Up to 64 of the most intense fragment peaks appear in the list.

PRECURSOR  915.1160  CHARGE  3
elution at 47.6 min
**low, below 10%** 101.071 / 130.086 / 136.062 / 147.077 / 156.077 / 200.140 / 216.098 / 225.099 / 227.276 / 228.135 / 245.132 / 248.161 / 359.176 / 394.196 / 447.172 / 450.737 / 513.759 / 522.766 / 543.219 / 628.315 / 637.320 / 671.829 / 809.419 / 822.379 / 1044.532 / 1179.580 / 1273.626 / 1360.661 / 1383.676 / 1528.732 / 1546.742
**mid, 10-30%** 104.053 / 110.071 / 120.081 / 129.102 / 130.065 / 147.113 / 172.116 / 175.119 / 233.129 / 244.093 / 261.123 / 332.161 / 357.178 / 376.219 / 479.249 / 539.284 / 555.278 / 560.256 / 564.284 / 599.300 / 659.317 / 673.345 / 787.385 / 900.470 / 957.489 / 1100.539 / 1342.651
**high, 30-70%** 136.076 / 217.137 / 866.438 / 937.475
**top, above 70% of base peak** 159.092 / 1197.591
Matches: {"N[+0.9840]HGHIINIGSTAGSWPYAGGNVYGATK": "98%"}
PTMs: deamidation on N1
Monoisotopic mass: 2742.3150 Da
Error: +4.1 ppm
Explained intensity: 77%
Bonds covered: 18 of 26
Measured neutral mass: 2742.326 Da
Order not fixed by the main ion series: N1-H4, T11-G13, G20-V22, G24-A25
Peak labels:
110.071	immonium H
129.102	y1-H2O
130.086	y1-NH3
136.076	immonium Y
147.113	y1
159.092	immonium W
200.140	internal IN-CO
216.098	internal AGS
225.099	a2
228.135	internal IN
233.129	internal PY-CO
248.161	y2
261.123	internal PY
332.161	internal PYA
376.219	y4
394.196	b7++
447.172	b4
450.737	b8++
479.249	b9++
513.759	b10-H2O++
522.766	b10++
539.284	y5
560.256	b5
564.284	b11-H2O++
599.300	y12++
628.315	b13-H2O++
637.320	b13++
671.829	b14-H2O++
673.345	b6
787.385	b7
809.419	y8
866.438	y9
900.470	b8
937.475	y10
957.489	b9
1044.532	b10
1100.539	y11
1179.580	y12-H2O
1197.591	y12
1273.626	b13
1342.651	b14-H2O
1360.661	b14
1383.676	y13
1528.732	b15-H2O
1546.742	b15

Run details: The protein sample was treated with trypsin for digestion. These are HCD spectra.